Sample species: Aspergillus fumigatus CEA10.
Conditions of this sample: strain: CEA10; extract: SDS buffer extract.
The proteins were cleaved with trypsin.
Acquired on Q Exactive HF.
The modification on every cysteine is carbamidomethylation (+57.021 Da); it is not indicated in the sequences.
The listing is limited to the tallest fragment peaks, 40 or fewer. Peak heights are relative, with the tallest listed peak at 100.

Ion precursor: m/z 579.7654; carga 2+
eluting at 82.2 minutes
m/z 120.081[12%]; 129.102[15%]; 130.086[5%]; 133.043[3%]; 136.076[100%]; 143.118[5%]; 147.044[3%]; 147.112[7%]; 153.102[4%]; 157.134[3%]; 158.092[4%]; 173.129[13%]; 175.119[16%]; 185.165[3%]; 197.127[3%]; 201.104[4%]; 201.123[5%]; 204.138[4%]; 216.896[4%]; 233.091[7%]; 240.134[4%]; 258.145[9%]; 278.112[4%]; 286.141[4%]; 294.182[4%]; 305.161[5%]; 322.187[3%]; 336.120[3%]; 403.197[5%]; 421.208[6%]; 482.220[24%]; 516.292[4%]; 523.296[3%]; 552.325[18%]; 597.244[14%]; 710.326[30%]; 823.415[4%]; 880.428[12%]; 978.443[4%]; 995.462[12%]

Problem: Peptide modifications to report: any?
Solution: Yes, it has deamidation on N2.

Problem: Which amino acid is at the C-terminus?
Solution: R, arginine.

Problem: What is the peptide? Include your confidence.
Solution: YN[Deamidated]GIIDCFR (confident, 99%)

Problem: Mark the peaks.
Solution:
175.12: y1
322.19: y2
482.22: y3
597.24: y4
710.33: y5
823.42: y6
880.43: y7
995.46: y8
336.12: b3
158.09: y1-NH3
305.16: y2-NH3
978.44: y8-NH3
286.14: int(N[Deamidated]GI)
120.08: F immonium
133.04: C(cam) immonium
136.08: Y immonium